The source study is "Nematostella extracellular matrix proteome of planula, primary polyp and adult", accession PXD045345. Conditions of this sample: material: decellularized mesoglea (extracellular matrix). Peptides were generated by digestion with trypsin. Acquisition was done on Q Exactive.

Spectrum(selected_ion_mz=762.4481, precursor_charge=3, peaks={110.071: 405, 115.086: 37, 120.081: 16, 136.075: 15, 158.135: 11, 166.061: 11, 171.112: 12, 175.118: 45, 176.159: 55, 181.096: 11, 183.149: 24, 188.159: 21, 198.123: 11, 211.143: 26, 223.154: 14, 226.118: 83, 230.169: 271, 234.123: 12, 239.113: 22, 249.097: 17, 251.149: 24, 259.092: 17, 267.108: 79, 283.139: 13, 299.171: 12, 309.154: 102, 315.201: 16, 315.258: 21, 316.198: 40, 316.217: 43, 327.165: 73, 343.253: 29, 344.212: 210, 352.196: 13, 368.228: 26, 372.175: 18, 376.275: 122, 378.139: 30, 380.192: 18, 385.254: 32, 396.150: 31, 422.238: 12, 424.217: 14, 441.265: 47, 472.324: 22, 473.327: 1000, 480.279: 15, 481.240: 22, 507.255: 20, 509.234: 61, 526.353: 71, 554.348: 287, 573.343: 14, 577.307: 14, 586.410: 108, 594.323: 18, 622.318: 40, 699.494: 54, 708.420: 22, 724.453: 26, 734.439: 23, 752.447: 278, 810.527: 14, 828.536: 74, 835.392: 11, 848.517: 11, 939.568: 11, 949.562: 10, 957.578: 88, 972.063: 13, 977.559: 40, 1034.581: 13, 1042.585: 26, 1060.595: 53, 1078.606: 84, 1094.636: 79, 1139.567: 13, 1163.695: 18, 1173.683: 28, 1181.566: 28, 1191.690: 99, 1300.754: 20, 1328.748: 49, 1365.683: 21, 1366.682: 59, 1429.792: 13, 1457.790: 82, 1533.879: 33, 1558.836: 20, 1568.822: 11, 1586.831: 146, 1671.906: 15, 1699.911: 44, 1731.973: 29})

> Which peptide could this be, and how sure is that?
1) [TMT6plex]-NPLPTPQTLHEELIPK[TMT6plex]: firm

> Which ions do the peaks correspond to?
110.07 → imm H
183.15 → internal-PL-CO
198.12 → internal-PQ-CO
211.14 → internal-PL
223.15 → internal-LH-CO
226.12 → internal-PQ
230.17 → whole tag
239.11 → internal-HE-CO
249.10 → internal-HE-H2O
251.15 → internal-LH
259.09 → internal-EE
267.11 → internal-HE
309.15 → internal-TPQ-H2O
316.22 → a1
327.17 → internal-TPQ
344.21 → b1
352.20 → internal-TLH
372.18 → internal-EEL
376.28 → y1
378.14 → internal-HEE-H2O
380.19 → internal-LHE
396.15 → internal-HEE
424.22 → internal-PTPQ
441.27 → b2
473.33 → y2
481.24 → internal-TLHE
509.23 → internal-LHEE
526.35 → a3
554.35 → b3
577.31 → internal-PQTLH
586.41 → y3
699.49 → y4
724.45 → a5
734.44 → b5-H2O
752.45 → b5
810.53 → y5-H2O
828.54 → y5
939.57 → y6-H2O
949.56 → a7
957.58 → y6
977.56 → b7
1060.60 → b8-H2O
1078.61 → b8
1094.64 → y7
1163.70 → a9
1173.68 → b9-H2O
1191.69 → b9
1300.75 → a10
1328.75 → b10
1429.79 → a11
1457.79 → b11
1533.88 → y11
1558.84 → a12
1568.82 → b12-H2O
1586.83 → b12
1699.91 → b13
1731.97 → y13

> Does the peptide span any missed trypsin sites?
Zero.